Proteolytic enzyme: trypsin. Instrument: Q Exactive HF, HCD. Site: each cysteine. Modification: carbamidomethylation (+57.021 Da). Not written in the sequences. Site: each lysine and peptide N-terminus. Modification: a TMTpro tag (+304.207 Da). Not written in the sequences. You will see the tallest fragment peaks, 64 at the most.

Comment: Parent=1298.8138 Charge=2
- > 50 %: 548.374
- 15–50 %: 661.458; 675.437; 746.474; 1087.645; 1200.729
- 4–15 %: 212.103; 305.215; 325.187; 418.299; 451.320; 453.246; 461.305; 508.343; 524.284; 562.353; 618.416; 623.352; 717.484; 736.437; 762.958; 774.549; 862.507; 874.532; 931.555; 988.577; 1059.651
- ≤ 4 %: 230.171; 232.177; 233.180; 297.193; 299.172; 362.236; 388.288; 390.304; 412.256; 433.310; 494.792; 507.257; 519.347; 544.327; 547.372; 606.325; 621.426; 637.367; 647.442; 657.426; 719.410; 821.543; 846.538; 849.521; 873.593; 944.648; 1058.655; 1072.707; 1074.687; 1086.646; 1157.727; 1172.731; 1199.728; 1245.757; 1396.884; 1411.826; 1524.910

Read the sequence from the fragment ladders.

At charge 2+, a precursor m/z of 1298.8138 gives a neutral mass of 2595.613 Da.

For the y series, read from the C-terminus and start from water plus a proton (19.018):
y1 451.320: +432.302 = K(+304.21)
y2 548.374: +97.054 = P
y3 661.458: +113.084 = L/I
y4 774.549: +113.091 = L/I
y6 944.648: +170.099 = possibly A + V, or G + L/I
y7 1072.707: +128.059 = Q
y(n) 1396.884: +324.177 = residues not identified by this step
From the end of the y ladder to the whole peptide (MH+): 1199.74 = residues not identified by this step

b-ion series, N-terminus onward, starting at 1.007 (a proton):
b1 362.236: +361.229 = G with the terminal +304.21
b2 461.305: +99.069 = V
b3 562.353: +101.048 = T
b4 675.437: +113.084 = L/I
b5 746.474: +71.037 = A
b6 874.532: +128.058 = Q
b7 931.555: +57.023 = G
b8 988.577: +57.022 = G
b9 1087.645: +99.068 = V
b10 1200.729: +113.084 = L/I
b12 1411.826: +211.097 = possibly N + P
b13 1524.910: +113.084 = L/I

Putting the steps together: GVTLAQGGVL<211.097>LQ<170.099>LLPK. This is not a full sequence. I and L are not distinguished.

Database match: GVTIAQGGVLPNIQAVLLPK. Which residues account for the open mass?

PN weighs 211.096, for the gap of 211.097.
AV weighs 170.106, for the gap of 170.099.
Calculated mass 2595.597 Da; observed 2595.613 Da.

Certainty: secure
Peak assignments: 212.103 [int PN]; 299.172 [int QAV]; 305.215 [intact tag]; 325.187 [int LPN]; 362.236 [b1]; 412.256 [int IQAV]; 433.310 [a2]; 451.320 [y1]; 453.246 [int PNIQ]; 461.305 [b2]; 524.284 [int PNIQA]; 548.374 [y2]; 562.353 [b3]; 623.352 [int PNIQAV]; 647.442 [a4]; 657.426 [b4-H2O]; 661.458 [y3]; 675.437 [b4]; 746.474 [b5]; 774.549 [y4]; 846.538 [a6]; 874.532 [b6]; 931.555 [b7]; 944.648 [y6]; 988.577 [b8]; 1059.651 [y18-H2O^2]; 1072.707 [y7]; 1087.645 [b9]; 1172.731 [a10]; 1200.729 [b10]; 1396.884 [y10]; 1411.826 [b12]; 1524.910 [b13]